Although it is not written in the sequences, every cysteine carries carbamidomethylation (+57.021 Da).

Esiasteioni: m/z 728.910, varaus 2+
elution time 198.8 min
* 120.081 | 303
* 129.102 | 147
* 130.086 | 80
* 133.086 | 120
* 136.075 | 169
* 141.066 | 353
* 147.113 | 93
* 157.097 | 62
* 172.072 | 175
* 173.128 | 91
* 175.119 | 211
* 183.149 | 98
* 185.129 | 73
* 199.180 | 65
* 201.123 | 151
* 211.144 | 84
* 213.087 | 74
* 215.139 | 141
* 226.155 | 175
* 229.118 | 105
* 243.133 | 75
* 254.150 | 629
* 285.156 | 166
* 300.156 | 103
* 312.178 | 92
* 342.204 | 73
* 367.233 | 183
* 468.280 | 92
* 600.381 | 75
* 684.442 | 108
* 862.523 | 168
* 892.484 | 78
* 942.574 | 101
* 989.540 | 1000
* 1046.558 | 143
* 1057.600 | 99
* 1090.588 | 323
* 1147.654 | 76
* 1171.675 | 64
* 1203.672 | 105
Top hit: [Carbamyl]-PLLTPYEAAVALR, near certain
Modified residues: carbamylation on the N-terminus
Formula: C67H109N17O19
Calculated mass: 1455.8086 Da
Intensity explained: 55%
Protein match: 2-(3-amino-3-carboxypropyl)histidine synthase subunit 1 (DPH1, Q9BZG8)
Location: 356-368
Neutral mass: 1455.805 Da
Order taken from the database: Y6-E7, A8-L12
Ions assigned: {"y1": 175.119, "y6": 600.381, "y8": 892.484, "y9": 989.540, "y10": 1090.588, "y11": 1203.672, "b1": 141.066, "b2": 254.150, "b3": 367.233, "b4": 468.280, "a2": 226.155, "int AL": 185.129, "int LT": 215.139, "immonium Y": 136.075}

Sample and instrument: In terms of species, the sample is from Homo sapiens. Sample conditions: run type: fraction series; strain: HEK293; material: cells; dose: 250 µg peptide; fraction: 01. Proteins were cut into peptides with trypsin. Fragmentation used: HCD.